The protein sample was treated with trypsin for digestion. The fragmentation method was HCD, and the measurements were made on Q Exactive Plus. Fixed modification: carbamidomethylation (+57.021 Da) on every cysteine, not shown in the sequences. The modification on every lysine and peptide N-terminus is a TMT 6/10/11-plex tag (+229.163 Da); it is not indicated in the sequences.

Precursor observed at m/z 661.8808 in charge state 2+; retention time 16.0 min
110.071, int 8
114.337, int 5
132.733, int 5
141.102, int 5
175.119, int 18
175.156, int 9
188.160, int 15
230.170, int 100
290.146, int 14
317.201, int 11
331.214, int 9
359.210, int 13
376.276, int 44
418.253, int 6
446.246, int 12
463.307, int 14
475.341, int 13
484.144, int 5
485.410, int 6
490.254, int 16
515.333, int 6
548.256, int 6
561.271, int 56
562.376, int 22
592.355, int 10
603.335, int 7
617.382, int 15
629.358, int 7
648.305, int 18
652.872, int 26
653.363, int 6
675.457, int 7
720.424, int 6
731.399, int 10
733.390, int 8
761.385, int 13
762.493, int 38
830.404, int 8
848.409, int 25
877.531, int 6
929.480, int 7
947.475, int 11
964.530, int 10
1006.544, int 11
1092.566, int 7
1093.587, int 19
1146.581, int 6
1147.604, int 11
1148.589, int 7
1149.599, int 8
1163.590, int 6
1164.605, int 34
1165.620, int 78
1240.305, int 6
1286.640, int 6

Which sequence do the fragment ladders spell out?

The precursor m/z of 661.8808 at charge 2+ translates to a neutral mass of 1321.747 Da.

y series, C-terminal residue first, counted from water plus a proton (19.018):
y1 376.276: +357.258 = K(+229.16)
y2 475.341: +99.065 = V
y3 562.376: +87.035 = S
y4 675.457: +113.081 = L/I
y5 762.493: +87.036 = S
y6 877.531: +115.038 = D
From the last y ion to the intact peptide (MH+): 445.22 = a gap that could be D + T, or E + S, after taking off the terminal +229.16

From the N-terminus, the b series, with one proton (1.007) as its origin:
b1 317.201: +316.194 = S with the terminal +229.16
b2 446.246: +129.045 = E
b3 561.271: +115.025 = D
b4 648.305: +87.034 = S
b5 761.385: +113.080 = L/I
b6 848.409: +87.024 = S
b7 947.475: +99.066 = V
Gap between the last b ion and the whole peptide (MH+, less water): 357.27 = K(+229.16)

The peptide assignment is SEDSLSVK, for which the calculated mass is 1321.749 Da. The steps do not tell L from I, so the letters chosen there are not shown by the ladders.

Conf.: 99%
Peak assignments: 230.170 whole tag; 561.271 b3; 376.276 y1; 762.493 y5; 652.872 p-H2O^2; 848.409 b6; 562.376 y3; 648.305 b4; 475.341 y2; 761.385 b5; 446.246 b2; 317.201 b1; 947.475 b7; 1006.544 y7; 733.390 a5; 830.404 b6-H2O; 675.457 y4; 929.480 b7-H2O; 418.253 a2; 653.363 p-NH3^2; 877.531 y6